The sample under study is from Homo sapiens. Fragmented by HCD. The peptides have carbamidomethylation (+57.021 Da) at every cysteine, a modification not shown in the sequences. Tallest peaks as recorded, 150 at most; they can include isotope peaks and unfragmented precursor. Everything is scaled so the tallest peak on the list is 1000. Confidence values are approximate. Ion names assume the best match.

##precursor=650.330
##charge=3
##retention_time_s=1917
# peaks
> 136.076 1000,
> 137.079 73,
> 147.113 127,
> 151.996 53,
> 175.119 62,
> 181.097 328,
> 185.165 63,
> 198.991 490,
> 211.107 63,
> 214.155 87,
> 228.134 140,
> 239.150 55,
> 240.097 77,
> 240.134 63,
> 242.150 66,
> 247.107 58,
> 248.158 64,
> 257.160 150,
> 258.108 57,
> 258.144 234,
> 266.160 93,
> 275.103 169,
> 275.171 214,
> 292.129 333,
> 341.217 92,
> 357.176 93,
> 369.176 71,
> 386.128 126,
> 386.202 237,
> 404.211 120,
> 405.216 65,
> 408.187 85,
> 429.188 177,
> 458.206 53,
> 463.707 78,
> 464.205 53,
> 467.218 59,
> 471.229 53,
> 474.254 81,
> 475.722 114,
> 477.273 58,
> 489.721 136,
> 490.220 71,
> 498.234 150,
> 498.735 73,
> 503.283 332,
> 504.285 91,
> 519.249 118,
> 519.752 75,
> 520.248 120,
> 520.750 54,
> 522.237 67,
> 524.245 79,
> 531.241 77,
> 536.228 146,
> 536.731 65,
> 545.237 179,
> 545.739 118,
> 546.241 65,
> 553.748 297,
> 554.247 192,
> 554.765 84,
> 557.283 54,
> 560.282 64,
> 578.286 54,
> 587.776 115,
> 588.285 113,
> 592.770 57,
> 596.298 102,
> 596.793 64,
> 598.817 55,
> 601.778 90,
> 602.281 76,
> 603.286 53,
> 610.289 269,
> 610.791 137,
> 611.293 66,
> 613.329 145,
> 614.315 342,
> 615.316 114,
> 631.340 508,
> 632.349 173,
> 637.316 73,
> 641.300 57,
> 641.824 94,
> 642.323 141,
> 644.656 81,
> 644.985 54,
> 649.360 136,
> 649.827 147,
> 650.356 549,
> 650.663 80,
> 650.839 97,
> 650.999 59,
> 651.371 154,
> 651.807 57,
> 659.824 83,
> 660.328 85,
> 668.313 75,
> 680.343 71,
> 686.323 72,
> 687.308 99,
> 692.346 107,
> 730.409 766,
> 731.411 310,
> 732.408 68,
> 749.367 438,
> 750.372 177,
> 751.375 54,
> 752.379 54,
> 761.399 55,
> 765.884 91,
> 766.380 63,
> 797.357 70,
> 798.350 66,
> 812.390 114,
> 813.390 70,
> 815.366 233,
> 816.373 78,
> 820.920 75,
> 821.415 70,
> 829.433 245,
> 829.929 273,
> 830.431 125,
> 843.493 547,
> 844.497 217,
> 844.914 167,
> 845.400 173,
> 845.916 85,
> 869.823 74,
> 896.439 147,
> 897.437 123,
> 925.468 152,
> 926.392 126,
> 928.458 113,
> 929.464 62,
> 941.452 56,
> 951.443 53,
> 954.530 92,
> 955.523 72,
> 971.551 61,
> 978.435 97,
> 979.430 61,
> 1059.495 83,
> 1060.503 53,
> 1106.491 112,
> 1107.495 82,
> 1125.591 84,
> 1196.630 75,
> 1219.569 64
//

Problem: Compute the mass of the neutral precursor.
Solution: Applying (m/z − 1.00728) × 3 yields 1947.968 Da.

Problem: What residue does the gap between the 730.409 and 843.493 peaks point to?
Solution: That is a gap of 113.084, so it matches leucine or isoleucine (L/I) (residue mass 113.084).

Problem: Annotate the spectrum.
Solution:
- y1 +K, 147.11
- y2 +Q, 275.17
- y3 +E, 404.21
- y4 +V, 503.28
- y5 +Q, 631.34
- y6 +V, 730.41
- y7 +L, 843.49
- y8 +Q, 971.55
- y13²⁺, 829.43
- b2 +YQ, 292.13
- b3 +H, 429.19
- b4 +K, 557.28
- b5 +E, 686.32
- b6 +E, 815.37
- b6²⁺, 408.19
- b7 +Y, 978.44
- b7²⁺, 489.72
- b8 +Q, 1106.49
- b8²⁺, 553.75
- b9 +L, 1219.57
- b9²⁺, 610.29
- b10²⁺ +V, 659.82
- y2-H2O, 257.16
- y2-NH3, 258.14
- y3-H2O, 386.20
- y5-H2O, 613.33
- y5-NH3, 614.32
- y8-NH3, 954.53
- y8-H2O²⁺, 477.27
- y13-NH3²⁺, 820.92
- b2-NH3, 275.10
- b5-H2O, 668.31
- b6-H2O, 797.36
- b8-NH3²⁺, 545.24
- b9-NH3²⁺, 601.78
- precursor-NH3³⁺, 644.66
- internal-QL-CO, 214.16
- internal-VQ, 228.13
- internal-EQ-H2O, 240.10
- internal-QL, 242.15
- internal-EQ, 258.11
- internal-HK, 266.16
- internal-QLV, 341.22
- internal-QVE, 357.18
- internal-YQL, 405.22
- internal-YQLV, 504.29
- internal-HKEE, 524.25
- immonium Y, 136.08
- immonium Y M+1, 137.08
- b7²⁺ M+1, 490.22
- b8-NH3²⁺ M+1, 545.74
- b8-NH3²⁺ M+2, 546.24
- b8²⁺ M+1, 554.25
- b9-NH3²⁺ M+1, 602.28
- b9²⁺ M+1, 610.79
- b9²⁺ M+2, 611.29
- y5-NH3 M+1, 615.32
- y5 M+1, 632.35
- precursor-NH3³⁺ M+1, 644.99
- b10²⁺ M+1, 660.33
- y6 M+1, 731.41
- b6 M+1, 816.37
- y13-NH3²⁺ M+1, 821.42
- y13²⁺ M+1, 829.93
- y13²⁺ M+2, 830.43
- y7 M+1, 844.50
- b8 M+1, 1107.50

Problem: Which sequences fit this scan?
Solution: YQHKEEYQLVQVEQK
Certainty: confident

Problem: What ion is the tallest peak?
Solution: The m/z 136.076 peak is immonium Y, meaning the immonium ion of tyrosine.